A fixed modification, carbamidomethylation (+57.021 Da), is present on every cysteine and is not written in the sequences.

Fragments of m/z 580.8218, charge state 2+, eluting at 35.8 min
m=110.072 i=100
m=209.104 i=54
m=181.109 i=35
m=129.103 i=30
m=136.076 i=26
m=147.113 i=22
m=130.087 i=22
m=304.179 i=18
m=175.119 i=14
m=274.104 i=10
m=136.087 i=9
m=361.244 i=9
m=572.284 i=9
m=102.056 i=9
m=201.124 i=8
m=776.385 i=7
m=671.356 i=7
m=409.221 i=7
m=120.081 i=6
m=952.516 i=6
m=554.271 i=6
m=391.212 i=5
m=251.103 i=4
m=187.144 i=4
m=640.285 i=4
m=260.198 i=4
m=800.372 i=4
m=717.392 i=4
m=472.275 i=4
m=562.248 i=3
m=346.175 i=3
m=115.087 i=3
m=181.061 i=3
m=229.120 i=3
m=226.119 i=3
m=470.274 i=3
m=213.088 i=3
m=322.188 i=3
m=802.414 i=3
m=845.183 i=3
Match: HALSYVETLK
Match confidence: 99%
PTMs: none; Error: +4.6 ppm; Intensity explained: 80%; Protein match: Isochorismatase family protein (FUT82_14095, A0AAE6IW25); Neutral mass: 1159.629 Da; Residues whose order the peaks leave open: H1-A2
Assignments: 102.056 immonium E, 110.072 immonium H, 129.103 y1-H2O, 130.087 y1-NH3, 136.076 immonium Y, 147.113 y1, 181.109 a2, 201.124 int. LS, 209.104 b2, 229.120 int. VE, 251.103 int. SY, 260.198 y2, 304.179 b3-H2O, 322.188 b3, 361.244 y3, 391.212 b4-H2O, 409.221 b4, 472.275 y4-H2O, 554.271 b5-H2O, 572.284 b5, 671.356 b6

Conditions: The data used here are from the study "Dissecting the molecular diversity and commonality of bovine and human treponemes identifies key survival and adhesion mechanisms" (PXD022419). Conditions of this sample: material: cell pellet. Peptides were generated by digestion with trypsin. Instrument = Q Exactive.